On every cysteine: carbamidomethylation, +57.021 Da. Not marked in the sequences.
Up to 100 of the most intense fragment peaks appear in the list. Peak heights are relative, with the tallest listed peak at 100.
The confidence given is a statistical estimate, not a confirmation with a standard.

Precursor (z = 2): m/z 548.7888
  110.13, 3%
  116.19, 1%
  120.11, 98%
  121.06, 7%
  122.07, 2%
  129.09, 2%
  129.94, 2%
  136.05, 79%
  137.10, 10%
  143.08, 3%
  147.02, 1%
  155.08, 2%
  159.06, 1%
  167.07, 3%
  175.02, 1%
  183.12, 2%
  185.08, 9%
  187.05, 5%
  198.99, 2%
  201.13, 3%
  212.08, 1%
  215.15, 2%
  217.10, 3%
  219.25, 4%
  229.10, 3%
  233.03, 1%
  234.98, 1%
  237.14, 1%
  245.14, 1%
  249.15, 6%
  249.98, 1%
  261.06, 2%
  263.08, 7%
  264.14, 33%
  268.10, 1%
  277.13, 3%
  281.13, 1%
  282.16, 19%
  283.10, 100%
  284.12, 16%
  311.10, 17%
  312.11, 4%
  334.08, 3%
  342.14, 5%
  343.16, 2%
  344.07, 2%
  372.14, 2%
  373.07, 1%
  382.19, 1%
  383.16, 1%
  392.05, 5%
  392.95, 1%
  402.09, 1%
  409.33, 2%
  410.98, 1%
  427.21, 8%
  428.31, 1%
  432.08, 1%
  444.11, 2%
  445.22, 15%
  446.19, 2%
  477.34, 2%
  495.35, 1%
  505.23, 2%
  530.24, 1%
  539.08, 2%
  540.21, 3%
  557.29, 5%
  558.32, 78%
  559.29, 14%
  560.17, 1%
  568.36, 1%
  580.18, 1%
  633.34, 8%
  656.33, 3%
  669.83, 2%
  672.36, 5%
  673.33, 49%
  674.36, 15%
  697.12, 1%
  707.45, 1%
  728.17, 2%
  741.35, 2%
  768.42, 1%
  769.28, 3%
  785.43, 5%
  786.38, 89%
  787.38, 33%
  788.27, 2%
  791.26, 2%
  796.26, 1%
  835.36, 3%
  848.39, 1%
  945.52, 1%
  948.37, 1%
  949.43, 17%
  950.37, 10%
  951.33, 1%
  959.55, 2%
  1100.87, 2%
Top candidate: FYLDLYPR(+10.01)
Probability correct: 99%
Modified residues: a heavy SILAC label on R8
Theoretical neutral mass: 1095.5629 Da
Precursor error: +0.2 ppm
Cleavages seen: 7 of 7
Neutral mass: 1095.563 Da
Residues the ladder does not order: none
Assignments: 283.10 a2, 786.38 y6, 136.05 imm(Y), 558.32 y4, 673.33 y5, 264.14 y2-H2O, 787.38 y6 M+1, 282.16 y2, 311.10 b2, 949.43 y7, 674.36 y5 M+1, 445.22 y3, 559.29 y4 M+1, 950.37 y7 M+1, 185.08 y1, 427.21 y3-H2O, 656.33 y5-NH3, 167.07 y1-H2O, 539.08 b4, 446.19 y3 M+1, 428.31 y3-H2O M+1

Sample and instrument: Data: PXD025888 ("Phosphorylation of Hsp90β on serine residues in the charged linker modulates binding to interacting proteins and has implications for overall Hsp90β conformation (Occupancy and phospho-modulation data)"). The material is from Homo sapiens. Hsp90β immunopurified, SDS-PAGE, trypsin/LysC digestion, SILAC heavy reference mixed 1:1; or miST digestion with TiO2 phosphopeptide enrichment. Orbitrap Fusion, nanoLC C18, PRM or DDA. Data were collected on Orbitrap Fusion. Fragment m/z values are accurate only to about 0.5.